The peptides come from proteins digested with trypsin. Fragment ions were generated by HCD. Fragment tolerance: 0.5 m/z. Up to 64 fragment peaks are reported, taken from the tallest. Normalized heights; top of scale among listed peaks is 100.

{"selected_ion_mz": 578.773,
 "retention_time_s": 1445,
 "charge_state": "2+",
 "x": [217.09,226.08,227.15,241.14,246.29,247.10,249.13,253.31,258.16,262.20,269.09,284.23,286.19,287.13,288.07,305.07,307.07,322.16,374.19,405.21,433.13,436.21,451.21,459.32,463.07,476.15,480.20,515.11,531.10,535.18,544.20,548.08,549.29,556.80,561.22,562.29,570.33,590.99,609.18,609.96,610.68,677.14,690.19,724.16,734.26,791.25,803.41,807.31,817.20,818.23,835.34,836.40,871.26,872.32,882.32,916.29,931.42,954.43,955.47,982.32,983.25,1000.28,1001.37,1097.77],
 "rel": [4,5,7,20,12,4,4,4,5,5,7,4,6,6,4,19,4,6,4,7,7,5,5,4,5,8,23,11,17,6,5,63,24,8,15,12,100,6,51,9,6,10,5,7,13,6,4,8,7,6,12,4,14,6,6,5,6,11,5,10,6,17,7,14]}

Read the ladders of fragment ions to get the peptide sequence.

The precursor, m/z 578.773 with charge state 2+, has neutral mass 1155.531 Da.

Beginning at water plus a proton (19.018), read the y ions from the C-terminus:
y2 322.16: +303.14 = possibly F + R, or M(+15.99) + R
y4 480.20: +158.04 = possibly A + S, or G + T
y5 609.18: +128.98 = E
y6 724.16: +114.98 = D
y7 871.26: +147.10 = F
y8 1000.28: +129.02 = E
From the end of the y ladder to the whole peptide (MH+): 156.26 = R

Stepping through the b ions from the N-terminus, beginning from a proton (1.007):
b2 286.19: +285.18 = possibly E + R, or V + W
b3 433.13: +146.94 = F
b4 548.08: +114.95 = D
b5 677.14: +129.06 = E
b6 734.26: +57.12 = G
b7 835.34: +101.08 = T
b8 982.32: +146.98 = F
The whole peptide (MH+ - H2O) lies 156.21 above the last b ion, matching R

matched_peptide = REFDEGTFR; calculated_mass = 1155.531 Da.

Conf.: 99%
Assignments: 548.08 is b4, 609.18 is y5, 480.20 is y4, 305.07 is y2-NH3 or y5++, 531.10 is b4-NH3, 1000.28 is y8, 871.26 is y7, 734.26 is b6, 835.34 is b7, 677.14 is b5, 982.32 is b8, 269.09 is b2-NH3, 433.13 is b3, 1001.37 is y8 iso1, 817.20 is b7-H2O, 724.16 is y6, 322.16 is y2, 872.32 is y7 iso1, 286.19 is b2, 258.16 is a2, 463.07 is y4-NH3, 436.21 is y7++, 836.40 is b7 iso1